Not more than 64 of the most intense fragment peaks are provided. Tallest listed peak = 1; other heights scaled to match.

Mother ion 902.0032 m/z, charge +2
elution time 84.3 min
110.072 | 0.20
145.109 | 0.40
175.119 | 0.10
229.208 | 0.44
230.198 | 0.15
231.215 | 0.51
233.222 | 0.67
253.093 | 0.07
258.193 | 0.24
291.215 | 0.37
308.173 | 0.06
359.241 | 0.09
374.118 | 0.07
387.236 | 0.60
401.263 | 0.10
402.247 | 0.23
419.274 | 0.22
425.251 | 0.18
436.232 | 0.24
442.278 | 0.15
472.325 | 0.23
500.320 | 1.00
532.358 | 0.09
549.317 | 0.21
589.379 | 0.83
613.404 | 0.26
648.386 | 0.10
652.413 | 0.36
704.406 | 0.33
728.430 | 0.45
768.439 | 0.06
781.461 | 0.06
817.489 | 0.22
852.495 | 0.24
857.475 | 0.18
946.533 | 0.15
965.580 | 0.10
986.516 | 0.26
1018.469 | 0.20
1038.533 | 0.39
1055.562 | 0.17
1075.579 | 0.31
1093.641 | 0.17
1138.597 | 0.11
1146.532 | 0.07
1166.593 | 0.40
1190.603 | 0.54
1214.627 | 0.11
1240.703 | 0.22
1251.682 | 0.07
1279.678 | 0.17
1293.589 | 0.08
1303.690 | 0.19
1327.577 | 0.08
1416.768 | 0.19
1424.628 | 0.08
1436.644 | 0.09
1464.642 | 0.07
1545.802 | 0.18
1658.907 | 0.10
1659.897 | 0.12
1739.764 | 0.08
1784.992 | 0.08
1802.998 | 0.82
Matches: {"(itraq4)-LELIDEEIDGLQK(itraq4)": "high"}
Modifications: an iTRAQ 4-plex tag on the N-terminus and an iTRAQ 4-plex tag on K13; Calculated mass: 1801.9917 Da; Explained intensity: 57%; Cleavages seen: 12 of 12; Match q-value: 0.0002; Stretches of unproven order: none
Fragment annotation: b3 500.320 | y4 589.379 | precursor 1802.998 | b2 387.236 | y9 1190.603 | b5 728.430 | cleaved tag 145.109 | y1 291.215 | y5 704.406 | y8 1075.579 | b4 613.404 | b7 986.516 | b1 258.193 | y2-NH3 402.247 | a3 472.325 | y2 419.274 | y6 817.489 | y10 1303.690 | y11 1416.768 | b6 857.475 | y12 1545.802 | a1 230.198 | y7 946.533 | b9 1214.627 | y2-H2O 401.263 | y3 532.358 | a2 359.241 | internal DEE 374.118
Likely interfering peptide: (itraq4)-YQIVGC(cam)TMDDHFQIAEPIPGIR, 3+, precursor 902.12. Ions: y1 175.119 | b2 436.232 | y4 442.278 | b3 549.317 | b4 648.386 | y6 652.413 | y7 781.461 | y8 852.495 | y9 965.580 | y10 1093.641 | y11 1240.703 | b10 1327.577 | b11 1464.642 | b13 1739.764

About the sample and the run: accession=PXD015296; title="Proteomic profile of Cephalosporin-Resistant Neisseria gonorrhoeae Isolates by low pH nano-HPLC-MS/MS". Sample source (organism): Neisseria gonorrhoeae. Sample details: material: cells; medium: GC agar; time: 20 h growth; extract: whole-cell lysate, tryptic peptides; itraq channels: reference strain ATCC 49226 (114) and three cephalosporin-resistant clinical isolates (115, 116, 117). Enzyme: trypsin. Data acquired on Q Exactive.